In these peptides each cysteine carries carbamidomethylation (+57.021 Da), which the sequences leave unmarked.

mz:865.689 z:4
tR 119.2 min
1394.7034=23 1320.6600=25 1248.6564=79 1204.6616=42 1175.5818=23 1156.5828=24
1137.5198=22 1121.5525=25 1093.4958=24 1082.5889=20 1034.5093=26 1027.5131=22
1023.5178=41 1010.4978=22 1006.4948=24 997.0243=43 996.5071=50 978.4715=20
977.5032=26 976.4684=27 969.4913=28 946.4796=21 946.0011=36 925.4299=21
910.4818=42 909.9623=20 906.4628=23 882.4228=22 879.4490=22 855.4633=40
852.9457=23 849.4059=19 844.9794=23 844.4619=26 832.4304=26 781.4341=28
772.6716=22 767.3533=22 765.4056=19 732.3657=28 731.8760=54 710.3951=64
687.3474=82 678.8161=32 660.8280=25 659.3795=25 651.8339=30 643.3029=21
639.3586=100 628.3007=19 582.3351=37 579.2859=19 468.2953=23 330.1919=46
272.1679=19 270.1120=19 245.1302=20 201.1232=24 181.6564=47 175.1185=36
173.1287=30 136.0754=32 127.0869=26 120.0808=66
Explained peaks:
| m/z | ion |
|---|---|
| 175.12 | y1 +R |
| 468.30 | y4 +PPV |
| 1320.66 | y12 |
| 660.83 | y12 2+ |
| 832.43 | y15 2+ +TQ[Deamidated]I |
| 910.48 | y17 2+ +GV |
| 946.00 | y18 2+ +A |
| 996.51 | y19 2+ +T |
| 849.41 | b17 2+ |
| 651.83 | y12-H2O 2+ |
| 1137.52 | b11-H2O |
| 120.08 | imm(F) |
Proposed sequence: FDGVHSADNLVEAITAGVTQ[Deamidated]IASQHTEQAPPVR [0.60] or FDGVHSADNLVEAITAGVTQIASQHTEQAPPVR isolated at M+1 [0.15]
Neutral mass: 3458.727 Da

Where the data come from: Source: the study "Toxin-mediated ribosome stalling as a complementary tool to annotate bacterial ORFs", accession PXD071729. This sample is of Mycobacterium tuberculosis H37Rv origin. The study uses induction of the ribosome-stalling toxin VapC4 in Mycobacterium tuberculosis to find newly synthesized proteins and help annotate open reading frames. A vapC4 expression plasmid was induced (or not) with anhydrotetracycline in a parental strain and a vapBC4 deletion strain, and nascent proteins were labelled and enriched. Protein digestion was performed with trypsin. Instrument: Orbitrap Eclipse.